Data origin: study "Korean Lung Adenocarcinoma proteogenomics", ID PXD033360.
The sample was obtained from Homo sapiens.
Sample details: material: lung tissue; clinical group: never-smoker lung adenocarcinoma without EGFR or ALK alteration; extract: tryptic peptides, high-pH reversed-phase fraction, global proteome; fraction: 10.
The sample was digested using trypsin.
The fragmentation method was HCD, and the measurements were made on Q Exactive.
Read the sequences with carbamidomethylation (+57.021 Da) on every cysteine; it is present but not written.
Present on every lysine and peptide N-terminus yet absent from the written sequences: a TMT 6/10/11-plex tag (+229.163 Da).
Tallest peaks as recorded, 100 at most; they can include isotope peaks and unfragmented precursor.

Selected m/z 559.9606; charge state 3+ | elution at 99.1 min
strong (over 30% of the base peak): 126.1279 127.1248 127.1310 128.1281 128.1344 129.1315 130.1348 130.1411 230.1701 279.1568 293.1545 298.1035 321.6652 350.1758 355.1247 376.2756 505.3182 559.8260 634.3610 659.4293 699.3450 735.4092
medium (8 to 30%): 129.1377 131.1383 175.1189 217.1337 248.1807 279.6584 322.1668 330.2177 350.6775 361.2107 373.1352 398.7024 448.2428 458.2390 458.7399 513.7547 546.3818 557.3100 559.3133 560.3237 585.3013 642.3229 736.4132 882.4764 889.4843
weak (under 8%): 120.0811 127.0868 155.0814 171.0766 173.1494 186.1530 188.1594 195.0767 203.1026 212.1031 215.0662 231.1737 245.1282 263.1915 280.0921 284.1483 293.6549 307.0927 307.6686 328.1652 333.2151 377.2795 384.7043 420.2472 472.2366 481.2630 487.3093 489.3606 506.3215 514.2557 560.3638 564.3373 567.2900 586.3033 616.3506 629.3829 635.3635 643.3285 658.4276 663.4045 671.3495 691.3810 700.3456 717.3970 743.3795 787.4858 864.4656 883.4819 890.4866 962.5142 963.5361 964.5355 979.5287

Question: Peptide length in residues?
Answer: Peptide length = 11 residues.

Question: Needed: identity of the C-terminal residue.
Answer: K = lysine.

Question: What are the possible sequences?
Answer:
* MSHGGPFTEEK - 0.99

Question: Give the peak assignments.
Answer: y1 +K (376.2756), y2 +E (505.3182), y3 +E (634.3610), y4 +T (735.4092), y5 +F (882.4764), y6 +P (979.5287), b1 +M (361.2107), b2 +S (448.2428), b3 +H (585.3013), b3²⁺ (293.1545), b4 +G (642.3229), b4²⁺ (321.6652), b5 +G (699.3450), b5²⁺ (350.1758), b6²⁺ +P (398.7024), b7²⁺ +F (472.2366), y2-H2O (487.3093), y3-H2O (616.3506), y4-H2O (717.3970), y5-H2O (864.4656), y6-H2O²⁺ (481.2630), b3-H2O (567.2900), b3-H2O²⁺ (284.1483), b8-H2O²⁺ (513.7547), a1 (333.2151), a2 (420.2472), a3 (557.3100), a5 (671.3495), int(GP-CO) (127.0868), int(GP) (155.0814), int(GGP) (212.1031), int(PF-CO) (217.1337), int(PF) (245.1282), imm F (120.0811), tag ion (230.1701), tag reporter (126.1279), tag reporter (127.1248), tag reporter (127.1310), tag reporter (128.1281), tag reporter (128.1344), tag reporter (129.1315), tag reporter (129.1377), tag reporter (130.1348), tag reporter (130.1411), tag reporter (131.1383), tag ion iso1 (231.1737), b3²⁺ iso1 (293.6549), b4²⁺ iso1 (322.1668), b5²⁺ iso1 (350.6775), y1 iso1 (377.2795), y2 iso1 (506.3215), b8-H2O²⁺ iso1 (514.2557), b3 iso1 (586.3033), y3 iso1 (635.3635), b4 iso1 (643.3285), b5 iso1 (700.3456), y4 iso1 (736.4132), y5 iso1 (883.4819)